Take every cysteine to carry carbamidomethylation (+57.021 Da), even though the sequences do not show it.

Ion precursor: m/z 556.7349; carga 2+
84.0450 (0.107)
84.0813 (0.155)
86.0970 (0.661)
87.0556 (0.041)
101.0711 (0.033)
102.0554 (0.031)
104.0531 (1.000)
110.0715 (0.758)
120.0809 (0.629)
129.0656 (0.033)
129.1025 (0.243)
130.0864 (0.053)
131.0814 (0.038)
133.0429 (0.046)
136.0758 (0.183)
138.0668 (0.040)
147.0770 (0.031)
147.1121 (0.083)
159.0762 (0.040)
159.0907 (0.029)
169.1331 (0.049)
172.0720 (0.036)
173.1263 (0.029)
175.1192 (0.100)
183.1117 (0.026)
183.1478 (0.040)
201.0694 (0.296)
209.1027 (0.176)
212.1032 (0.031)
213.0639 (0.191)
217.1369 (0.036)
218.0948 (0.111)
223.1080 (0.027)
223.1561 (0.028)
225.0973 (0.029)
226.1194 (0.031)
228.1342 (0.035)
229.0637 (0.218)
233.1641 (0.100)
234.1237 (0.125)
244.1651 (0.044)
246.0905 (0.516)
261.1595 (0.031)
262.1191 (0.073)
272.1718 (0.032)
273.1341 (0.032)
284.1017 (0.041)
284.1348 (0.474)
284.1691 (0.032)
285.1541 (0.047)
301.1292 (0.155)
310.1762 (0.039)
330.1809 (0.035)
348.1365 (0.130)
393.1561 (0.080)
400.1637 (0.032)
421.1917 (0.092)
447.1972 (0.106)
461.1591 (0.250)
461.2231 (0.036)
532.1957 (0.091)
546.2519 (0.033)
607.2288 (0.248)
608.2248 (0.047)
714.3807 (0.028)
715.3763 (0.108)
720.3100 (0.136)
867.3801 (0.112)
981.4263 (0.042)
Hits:
* MNFLCYHAG (0.99)
Chemical formula: C49H69N13O13S2
Monoisotopic mass: 1111.4579 Da
Error: -2.4 ppm
Matched intensity: 72%
Bonds covered: 7 of 8
From protein: C-type lectin domain-containing protein (DPMN_099164, A0A9D4R706)
Protein positions: 149-157
Protein's organism: Dreissena polymorpha
Measured neutral mass: 1111.455 Da
Termini: one end was not made by the enzyme
Fragment assignments: imm L/I (86.0970), imm N (87.0556), imm M (104.0531), imm H (110.0715), imm F (120.0809), y2-18 (129.0656), imm C(cam) (133.0429), imm Y (136.0758), y2 (147.0770), int(HA) (209.1027), a2 (218.0948), b2-17 (229.0637), int(FL-28) (233.1641), int(NF-28) (234.1237), b2 (246.0905), int(FL) (261.1595), int(NF) (262.1191), int(YH-28) (273.1341), y3 (284.1348), int(YH) (301.1292), b3 (393.1561), int(FLC) (421.1917), y4 (447.1972), int(CYH) (461.1591), int(CYHA) (532.1957), y5 (607.2288), y6 (720.3100), y7 (867.3801), y8 (981.4263)

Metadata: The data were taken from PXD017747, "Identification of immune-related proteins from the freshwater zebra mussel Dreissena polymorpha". The sample was prepared from Dreissena polymorpha. Hemolymph centrifuged into hemocytes (Tri-reagent extraction) and plasma (acetone precipitation); short SDS-PAGE migration, single band, trypsin digestion; nanoLC C18 90 min gradient, Q Exactive HF data-dependent Top20, spectral counting. Proteins were proteolysed with trypsin. The peptides were measured on Q Exactive HF.